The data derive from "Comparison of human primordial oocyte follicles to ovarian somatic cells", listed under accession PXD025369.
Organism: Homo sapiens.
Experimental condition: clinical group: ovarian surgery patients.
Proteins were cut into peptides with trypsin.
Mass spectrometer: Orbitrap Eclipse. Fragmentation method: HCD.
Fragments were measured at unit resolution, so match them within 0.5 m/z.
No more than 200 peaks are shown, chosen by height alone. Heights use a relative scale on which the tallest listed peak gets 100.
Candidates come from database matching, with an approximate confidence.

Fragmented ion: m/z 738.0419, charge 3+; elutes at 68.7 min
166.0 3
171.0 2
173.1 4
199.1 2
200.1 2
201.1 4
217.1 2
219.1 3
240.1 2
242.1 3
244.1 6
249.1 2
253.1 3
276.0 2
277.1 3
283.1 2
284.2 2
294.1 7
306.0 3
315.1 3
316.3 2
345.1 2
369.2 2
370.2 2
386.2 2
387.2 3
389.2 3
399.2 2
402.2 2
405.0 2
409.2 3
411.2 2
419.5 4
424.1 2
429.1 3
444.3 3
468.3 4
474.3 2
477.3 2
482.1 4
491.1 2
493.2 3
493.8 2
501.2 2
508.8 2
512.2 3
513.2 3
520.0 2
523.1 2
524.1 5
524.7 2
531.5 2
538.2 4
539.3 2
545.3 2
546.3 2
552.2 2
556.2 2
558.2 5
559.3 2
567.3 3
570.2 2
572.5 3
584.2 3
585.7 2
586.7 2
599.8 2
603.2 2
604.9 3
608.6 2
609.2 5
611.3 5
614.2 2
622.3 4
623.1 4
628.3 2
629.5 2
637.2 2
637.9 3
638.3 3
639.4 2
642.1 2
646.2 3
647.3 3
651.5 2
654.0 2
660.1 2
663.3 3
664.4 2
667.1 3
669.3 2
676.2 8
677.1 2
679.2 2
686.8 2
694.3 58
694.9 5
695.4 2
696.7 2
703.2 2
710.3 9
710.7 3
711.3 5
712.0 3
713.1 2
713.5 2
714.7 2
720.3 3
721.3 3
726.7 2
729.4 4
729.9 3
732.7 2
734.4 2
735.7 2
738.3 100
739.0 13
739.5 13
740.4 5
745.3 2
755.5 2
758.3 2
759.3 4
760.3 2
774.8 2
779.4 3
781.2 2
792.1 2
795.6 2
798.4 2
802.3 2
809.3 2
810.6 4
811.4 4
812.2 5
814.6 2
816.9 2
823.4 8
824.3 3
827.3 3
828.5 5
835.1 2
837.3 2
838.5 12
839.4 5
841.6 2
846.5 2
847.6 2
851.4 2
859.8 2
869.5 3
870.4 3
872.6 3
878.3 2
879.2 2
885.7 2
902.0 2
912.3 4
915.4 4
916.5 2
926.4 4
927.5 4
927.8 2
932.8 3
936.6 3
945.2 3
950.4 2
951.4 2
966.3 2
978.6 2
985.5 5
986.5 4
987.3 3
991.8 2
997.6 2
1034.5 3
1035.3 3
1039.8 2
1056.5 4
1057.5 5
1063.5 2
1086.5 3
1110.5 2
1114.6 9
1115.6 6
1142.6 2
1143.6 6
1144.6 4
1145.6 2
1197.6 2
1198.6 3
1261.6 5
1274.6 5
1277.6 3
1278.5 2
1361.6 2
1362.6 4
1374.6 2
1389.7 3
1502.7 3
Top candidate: IRQNVQVFEFQLTAEDM[Oxidation]K - 99%
Mass error: +2.0 ppm | Matched intensity: 13% | Backbone bonds with an ion: 11 of 17 | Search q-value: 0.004 | Protein match: Aldo-keto reductase family 1 member C3 (AKR1C3, P42330) | Organism: Homo sapiens | Order taken from the database: I1-V5, Q6-V7, M17-K18
Marked peaks: y_2 = 294.1, y_3 = 409.2, y_4 = 538.2, y_5 = 609.2, y_6 = 710.3, y_7 = 823.4, y_8 = 951.4, y_11 = 1374.6, b_5 = 611.3, b_7 = 838.5, b_8 = 985.5, b_9 = 1114.6, b_9(2+) = 558.2, b_10 = 1261.6, b_11 = 1389.7, y_7 13C = 824.3, b_7 13C = 839.4, b_8 13C = 986.5, b_9 13C = 1115.6